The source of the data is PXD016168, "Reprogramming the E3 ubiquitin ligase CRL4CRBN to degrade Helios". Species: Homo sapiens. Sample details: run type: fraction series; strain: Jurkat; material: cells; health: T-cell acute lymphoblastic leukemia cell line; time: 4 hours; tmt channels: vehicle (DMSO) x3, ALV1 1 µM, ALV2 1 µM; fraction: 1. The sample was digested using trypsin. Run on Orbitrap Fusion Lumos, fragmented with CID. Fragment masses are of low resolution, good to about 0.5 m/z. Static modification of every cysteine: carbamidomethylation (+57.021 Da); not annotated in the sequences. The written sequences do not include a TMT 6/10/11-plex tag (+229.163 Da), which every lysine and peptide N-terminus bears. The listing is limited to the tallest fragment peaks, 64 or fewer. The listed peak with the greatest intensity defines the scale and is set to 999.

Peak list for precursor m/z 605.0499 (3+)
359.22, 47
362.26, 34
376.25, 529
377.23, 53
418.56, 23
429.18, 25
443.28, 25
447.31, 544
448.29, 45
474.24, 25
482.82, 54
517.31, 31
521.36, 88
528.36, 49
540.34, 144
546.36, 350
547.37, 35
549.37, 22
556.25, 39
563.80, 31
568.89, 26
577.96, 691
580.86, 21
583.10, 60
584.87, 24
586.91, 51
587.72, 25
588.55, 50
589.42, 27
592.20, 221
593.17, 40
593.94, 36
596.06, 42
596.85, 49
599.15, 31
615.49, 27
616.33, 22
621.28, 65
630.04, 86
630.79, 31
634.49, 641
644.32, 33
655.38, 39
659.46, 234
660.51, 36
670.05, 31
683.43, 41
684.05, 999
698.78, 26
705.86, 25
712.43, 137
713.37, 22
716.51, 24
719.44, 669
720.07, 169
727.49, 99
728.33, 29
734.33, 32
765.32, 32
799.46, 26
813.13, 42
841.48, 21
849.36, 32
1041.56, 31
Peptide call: QAVAISGGQILVAK
Match confidence: 99%
Alternative assignments: n/a
Mods: only the fixed ones
Precursor error: +2.2 ppm
Intensity explained: 70%
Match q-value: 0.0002
Source protein: YEATS domain-containing protein 2 (YEATS2, Q9ULM3)
Position in protein: 665-678
Observed mass: 1812.128 Da
Residues whose order the peaks leave open: Q1-I5, G7-Q9
Peak labels: y1 +K (376.25); y2 +A (447.31); y3 +V (546.36); y4 +L (659.46); b5 (712.43); b6 +S (799.46); b9 +GGQ (1041.56); b9 2+ (521.36); b10 2+ +I (577.96); b11 2+ +L (634.49); b12 2+ +V (684.05); b13 2+ +A (719.44); y1-NH3 (359.22); y1 isotope (377.23); y3 isotope (547.37); y4 isotope (660.51); b5 isotope (713.37)